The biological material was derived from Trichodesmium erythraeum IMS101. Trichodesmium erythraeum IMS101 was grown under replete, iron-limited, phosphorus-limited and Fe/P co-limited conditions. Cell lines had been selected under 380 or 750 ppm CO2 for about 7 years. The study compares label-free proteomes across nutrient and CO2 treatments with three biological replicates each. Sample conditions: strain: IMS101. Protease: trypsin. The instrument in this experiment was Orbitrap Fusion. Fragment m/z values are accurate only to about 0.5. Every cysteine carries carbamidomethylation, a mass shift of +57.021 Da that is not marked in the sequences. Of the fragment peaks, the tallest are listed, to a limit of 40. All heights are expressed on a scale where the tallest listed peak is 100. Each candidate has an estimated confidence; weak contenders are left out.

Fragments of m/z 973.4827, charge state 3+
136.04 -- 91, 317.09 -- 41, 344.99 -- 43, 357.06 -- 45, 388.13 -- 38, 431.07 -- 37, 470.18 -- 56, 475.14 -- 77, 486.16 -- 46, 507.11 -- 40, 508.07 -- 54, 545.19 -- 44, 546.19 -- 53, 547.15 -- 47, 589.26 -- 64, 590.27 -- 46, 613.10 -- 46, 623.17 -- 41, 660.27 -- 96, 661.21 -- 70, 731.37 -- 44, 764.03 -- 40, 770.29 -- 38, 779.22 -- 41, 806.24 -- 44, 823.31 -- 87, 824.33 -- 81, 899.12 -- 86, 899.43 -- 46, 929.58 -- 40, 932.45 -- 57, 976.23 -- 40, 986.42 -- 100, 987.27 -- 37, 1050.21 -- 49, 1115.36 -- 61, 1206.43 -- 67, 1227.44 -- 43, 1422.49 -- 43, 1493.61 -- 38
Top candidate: IVQEIDSVEYGLTDIQEYYANTGGLK
Estimated probability: 90%
PTMs: none
Formula: C130H200N30O46
Precursor error: +1.0 ppm
Share of listed intensity explained: 33%
Bond coverage: 8 of 25
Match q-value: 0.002
Source protein: magnesium chelatase (Tery_0866, Q117Q2)
Residues: 1073-1098
Organism: Trichodesmium erythraeum
Order taken from the database: I1-E4, I5-Q16, T22-G23, G24-K26
Fragment ions:
136.04 -- 91 (imm. Y), 317.09 -- 41 (y3), 344.99 -- 43 (n/a), 357.06 -- 45 (n/a), 388.13 -- 38 (n/a), 431.07 -- 37 (n/a), 470.18 -- 56 (b4), 475.14 -- 77 (y5), 486.16 -- 46 (n/a), 507.11 -- 40 (n/a), 508.07 -- 54 (n/a), 545.19 -- 44 (n/a), 546.19 -- 53 (n/a), 547.15 -- 47 (n/a), 589.26 -- 64 (y6), 590.27 -- 46 (n/a), 613.10 -- 46 (n/a), 623.17 -- 41 (n/a), 660.27 -- 96 (y7), 661.21 -- 70 (n/a), 731.37 -- 44 (n/a), 764.03 -- 40 (n/a), 770.29 -- 38 (n/a), 779.22 -- 41 (n/a), 806.24 -- 44 (n/a), 823.31 -- 87 (y8), 824.33 -- 81 (n/a), 899.12 -- 86 (n/a), 899.43 -- 46 (n/a), 929.58 -- 40 (n/a), 932.45 -- 57 (n/a), 976.23 -- 40 (n/a), 986.42 -- 100 (y9), 987.27 -- 37 (y9 13C), 1050.21 -- 49 (n/a), 1115.36 -- 61 (y10), 1206.43 -- 67 (n/a), 1227.44 -- 43 (n/a), 1422.49 -- 43 (n/a), 1493.61 -- 38 (n/a)